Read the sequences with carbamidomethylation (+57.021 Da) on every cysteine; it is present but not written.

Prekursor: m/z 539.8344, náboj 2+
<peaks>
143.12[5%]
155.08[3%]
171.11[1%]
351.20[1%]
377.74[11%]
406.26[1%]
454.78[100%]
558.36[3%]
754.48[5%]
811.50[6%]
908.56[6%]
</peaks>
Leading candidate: GLPGPVGALGLK (90%)
Formula: C50H87N13O13 | Monoisotopic mass: 1077.6546 Da | Precursor mass error: -0.4 ppm | Explained intensity: 100% | Precursor neutral mass: 1077.654 Da | Order taken from the database: G1-L2, P5-V6, G7-K12
Assignments: {"143.12": "a2", "155.08": "internal PG", "171.11": "b2", "351.20": "internal PGPV", "377.74": "y8++", "406.26": "y9++", "454.78": "y10++", "558.36": "y6", "754.48": "y8", "811.50": "y9", "908.56": "y10"}

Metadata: Conditions of this sample: run type: standard. MS/MS fragmentation: HCD. These are synthetic peptides, not a digest.